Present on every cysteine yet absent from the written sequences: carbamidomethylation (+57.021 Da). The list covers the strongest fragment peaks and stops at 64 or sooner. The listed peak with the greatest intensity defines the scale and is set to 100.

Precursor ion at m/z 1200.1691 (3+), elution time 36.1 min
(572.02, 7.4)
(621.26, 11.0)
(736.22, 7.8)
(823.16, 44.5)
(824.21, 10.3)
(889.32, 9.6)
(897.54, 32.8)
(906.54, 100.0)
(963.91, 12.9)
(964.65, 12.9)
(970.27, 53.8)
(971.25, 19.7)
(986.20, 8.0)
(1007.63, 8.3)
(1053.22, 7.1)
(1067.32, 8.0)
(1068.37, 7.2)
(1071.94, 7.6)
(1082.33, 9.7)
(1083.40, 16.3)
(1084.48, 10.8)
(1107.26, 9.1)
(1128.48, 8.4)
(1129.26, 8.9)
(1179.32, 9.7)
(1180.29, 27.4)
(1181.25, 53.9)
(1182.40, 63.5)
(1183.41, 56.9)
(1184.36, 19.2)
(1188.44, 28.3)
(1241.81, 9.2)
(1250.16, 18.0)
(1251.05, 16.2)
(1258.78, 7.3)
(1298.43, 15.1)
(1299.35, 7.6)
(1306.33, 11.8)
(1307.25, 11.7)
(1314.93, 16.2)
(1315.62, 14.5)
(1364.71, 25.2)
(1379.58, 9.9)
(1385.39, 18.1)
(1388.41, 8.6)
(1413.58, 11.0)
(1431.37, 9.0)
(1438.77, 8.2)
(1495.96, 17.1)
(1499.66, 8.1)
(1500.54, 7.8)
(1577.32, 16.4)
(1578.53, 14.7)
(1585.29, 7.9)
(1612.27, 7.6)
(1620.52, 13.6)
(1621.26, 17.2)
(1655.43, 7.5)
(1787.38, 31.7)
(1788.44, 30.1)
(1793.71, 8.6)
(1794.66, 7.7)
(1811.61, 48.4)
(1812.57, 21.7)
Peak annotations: y_5 621.26, y_6 +D 736.22, y_7 +S 823.16, y_8 +F 970.27, y_9 +L 1083.40, y_11 +TN 1298.43, y_12 +S 1385.39, y_16 1811.61, y_16²⁺ 906.54, y_17²⁺ +D 963.91, y_18²⁺ +S 1007.63, y_19²⁺ +Q 1071.94, y_20²⁺ +D 1129.26, y_25²⁺ 1364.71, y_27²⁺ +DF 1495.96, y_28²⁺ +Y 1577.32, y_29²⁺ +S 1620.52, b_8 986.20, b_20²⁺ 1107.26, b_24²⁺ 1314.93, b_25²⁺ +F 1388.41, y_10-H2O 1179.32, b_9-NH3 1082.33, b_25-H2O²⁺ 1379.58, y_10-NH3 or b_10-H2O 1180.29, y_7 iso1 824.21, y_8 iso1 971.25, y_9 iso1 1084.48, y_11 iso1 1299.35, y_16 iso1 1812.57
Putative IDs: {"NMLSYDFDLVGSDQSDPNTNSTNLFSDDTDDR": "99%"}
Mods: none
Elemental formula: C148H220N40O63S
Monoisotopic mass: 3597.4962 Da
Precursor mass error: -3.0 ppm
Share of listed intensity explained: 51%
Bond coverage: 17 of 31
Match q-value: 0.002
Neutral mass: 3597.485 Da

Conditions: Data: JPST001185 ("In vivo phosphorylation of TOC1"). Species of origin: Arabidopsis thaliana. Protein digestion was performed with trypsin. MS instrument: LTQ Orbitrap | fragmentation: CID. The fragment scans are low resolution (about ±0.5 m/z).